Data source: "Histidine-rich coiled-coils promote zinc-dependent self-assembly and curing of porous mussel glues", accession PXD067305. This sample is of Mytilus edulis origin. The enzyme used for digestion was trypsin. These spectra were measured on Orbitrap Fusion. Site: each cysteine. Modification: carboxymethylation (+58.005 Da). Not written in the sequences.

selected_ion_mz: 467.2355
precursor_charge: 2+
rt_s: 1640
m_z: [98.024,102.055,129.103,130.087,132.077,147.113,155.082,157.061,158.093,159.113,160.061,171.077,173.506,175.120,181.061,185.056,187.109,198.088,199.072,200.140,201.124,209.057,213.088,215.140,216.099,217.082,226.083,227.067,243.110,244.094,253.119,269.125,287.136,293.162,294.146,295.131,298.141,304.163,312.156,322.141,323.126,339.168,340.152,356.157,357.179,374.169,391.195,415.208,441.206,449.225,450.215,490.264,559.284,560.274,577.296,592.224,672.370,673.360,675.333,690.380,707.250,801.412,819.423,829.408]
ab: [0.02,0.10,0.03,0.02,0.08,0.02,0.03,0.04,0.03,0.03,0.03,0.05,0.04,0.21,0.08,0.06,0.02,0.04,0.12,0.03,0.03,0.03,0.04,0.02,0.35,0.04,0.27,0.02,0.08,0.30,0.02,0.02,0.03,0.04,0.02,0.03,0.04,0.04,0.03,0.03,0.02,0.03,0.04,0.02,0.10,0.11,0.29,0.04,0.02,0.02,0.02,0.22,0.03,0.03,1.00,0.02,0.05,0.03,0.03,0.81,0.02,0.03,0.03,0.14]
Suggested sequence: NQ(deam)LSVSER
Est. probability: 80%
Other possibilities: N(deam)QLSVSER (15%)
Organism: Mytilus edulis
Fragment ions (top candidate):
imm(E): 102.06
y1-NH3+: 158.09
SV-CO internal: 159.11
y1+: 175.12
SV internal: 187.11
SE-H2O internal: 199.07
LS internal: 201.12
a2+: 216.10
SE internal: 217.08
b2-H2O+: 226.08
b2-NH3+: 227.07
b2+: 244.09
y2-NH3+: 287.14
y2+: 304.16
b3-H2O+: 339.17
b3-NH3+: 340.15
b3+: 357.18
y3-NH3+: 374.17
y3+: 391.20
y4+: 490.26
y5-H2O+: 559.28
y5-NH3+: 560.27
y5+: 577.30
y6-H2O+: 672.37
y6-NH3+: 673.36
y6+: 690.38
y7-H2O+: 801.41
y7+: 819.42